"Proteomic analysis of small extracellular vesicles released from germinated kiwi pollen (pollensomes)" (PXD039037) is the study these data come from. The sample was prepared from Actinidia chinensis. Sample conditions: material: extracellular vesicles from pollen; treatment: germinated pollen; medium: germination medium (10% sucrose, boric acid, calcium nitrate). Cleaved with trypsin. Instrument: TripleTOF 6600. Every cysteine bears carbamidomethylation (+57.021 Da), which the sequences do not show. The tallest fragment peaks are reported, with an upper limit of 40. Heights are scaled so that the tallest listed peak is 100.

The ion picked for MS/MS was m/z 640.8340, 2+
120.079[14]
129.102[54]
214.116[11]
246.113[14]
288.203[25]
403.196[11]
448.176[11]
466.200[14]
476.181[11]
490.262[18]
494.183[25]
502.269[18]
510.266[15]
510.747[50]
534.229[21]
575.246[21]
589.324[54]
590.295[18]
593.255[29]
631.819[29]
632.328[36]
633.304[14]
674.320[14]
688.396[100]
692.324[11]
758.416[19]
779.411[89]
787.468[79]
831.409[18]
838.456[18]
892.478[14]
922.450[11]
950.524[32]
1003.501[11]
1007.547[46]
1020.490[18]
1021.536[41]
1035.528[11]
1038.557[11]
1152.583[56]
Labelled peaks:
688.40: y6
787.47: y7
589.32: y5
1007.55: y9
950.52: y8
593.26: b6
631.82: precursor-H2O++
288.20: y2
494.18: b5
575.25: b6-H2O
490.26: y4
246.11: a3
674.32: b7-H2O
476.18: b5-H2O
692.32: b7
Top candidate: DGTGYVVVSDLR - 90%
Mods: none | Molecular formula: C55H89N15O20 | Theoretical neutral mass: 1279.6408 Da | Bonds covered: 7 of 11 | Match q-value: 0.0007 | Observed mass: 1279.653 Da